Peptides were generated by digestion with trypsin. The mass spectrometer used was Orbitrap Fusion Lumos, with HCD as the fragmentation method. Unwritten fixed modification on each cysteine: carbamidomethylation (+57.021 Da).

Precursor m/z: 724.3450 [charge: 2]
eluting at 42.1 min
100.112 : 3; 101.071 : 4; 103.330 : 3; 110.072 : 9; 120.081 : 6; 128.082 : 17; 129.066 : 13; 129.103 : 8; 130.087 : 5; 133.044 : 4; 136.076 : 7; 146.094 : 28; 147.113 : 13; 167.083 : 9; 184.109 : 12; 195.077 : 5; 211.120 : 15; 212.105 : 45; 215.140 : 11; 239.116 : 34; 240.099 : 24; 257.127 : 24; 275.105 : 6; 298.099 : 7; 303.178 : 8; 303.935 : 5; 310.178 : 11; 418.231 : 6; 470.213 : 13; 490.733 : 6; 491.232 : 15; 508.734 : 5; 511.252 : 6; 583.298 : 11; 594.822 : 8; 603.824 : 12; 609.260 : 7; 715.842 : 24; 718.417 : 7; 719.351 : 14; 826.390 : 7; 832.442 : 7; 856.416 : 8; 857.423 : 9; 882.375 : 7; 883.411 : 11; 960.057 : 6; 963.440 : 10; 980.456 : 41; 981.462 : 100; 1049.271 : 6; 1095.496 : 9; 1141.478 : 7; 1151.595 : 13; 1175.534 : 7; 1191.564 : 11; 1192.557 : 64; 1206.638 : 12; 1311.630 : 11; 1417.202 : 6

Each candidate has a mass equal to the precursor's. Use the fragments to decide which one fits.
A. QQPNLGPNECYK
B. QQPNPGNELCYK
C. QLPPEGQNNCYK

B fits best.

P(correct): 99%
Matched peaks: 147.11 (y1), 310.18 (y2), 470.21 (y3), 583.30 (y4), 826.39 (y6), 883.41 (y7), 980.46 (y8), 490.73 (y8^2), 1191.56 (y10), 257.13 (b2), 129.10 (y1-H2O), 130.09 (y1-NH3), 963.44 (y8-NH3), 239.12 (b2-H2O), 240.10 (b2-NH3), 101.07 (a1), 715.84 (precursor-NH3^2), 133.04 (immonium C(cam)), 136.08 (immonium Y)